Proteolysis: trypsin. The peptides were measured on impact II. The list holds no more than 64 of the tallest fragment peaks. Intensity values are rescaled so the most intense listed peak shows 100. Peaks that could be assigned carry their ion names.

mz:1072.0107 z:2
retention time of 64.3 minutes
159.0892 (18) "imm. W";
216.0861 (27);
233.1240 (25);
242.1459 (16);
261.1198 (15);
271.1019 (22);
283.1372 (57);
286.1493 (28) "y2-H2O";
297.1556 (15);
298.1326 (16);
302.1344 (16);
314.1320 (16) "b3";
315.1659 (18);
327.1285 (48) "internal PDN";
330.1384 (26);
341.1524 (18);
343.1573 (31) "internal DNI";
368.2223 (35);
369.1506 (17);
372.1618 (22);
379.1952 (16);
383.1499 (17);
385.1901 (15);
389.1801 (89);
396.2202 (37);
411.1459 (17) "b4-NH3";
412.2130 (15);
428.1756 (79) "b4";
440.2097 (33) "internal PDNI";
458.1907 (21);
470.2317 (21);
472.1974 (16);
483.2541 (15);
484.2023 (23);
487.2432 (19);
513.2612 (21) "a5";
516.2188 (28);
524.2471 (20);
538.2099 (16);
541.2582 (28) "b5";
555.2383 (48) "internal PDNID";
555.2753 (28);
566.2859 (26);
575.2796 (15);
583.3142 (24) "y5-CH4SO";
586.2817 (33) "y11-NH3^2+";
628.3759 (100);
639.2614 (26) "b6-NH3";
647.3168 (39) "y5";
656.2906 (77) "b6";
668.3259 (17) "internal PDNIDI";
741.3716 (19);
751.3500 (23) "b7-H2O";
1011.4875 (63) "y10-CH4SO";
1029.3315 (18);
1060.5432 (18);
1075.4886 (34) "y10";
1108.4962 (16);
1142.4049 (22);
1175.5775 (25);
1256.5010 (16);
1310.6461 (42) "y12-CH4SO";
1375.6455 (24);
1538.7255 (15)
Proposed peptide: TPDNIDIWIGGNAEPM(ox)VER (fairly high, 90%)
Calculated mass: 2142.0052 Da; Intensity explained: 41%; Backbone bonds with an ion: 6 of 18; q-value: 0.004; Residues whose order the peaks leave open: T1-D3, I7-I9, G10-E14, P15-R19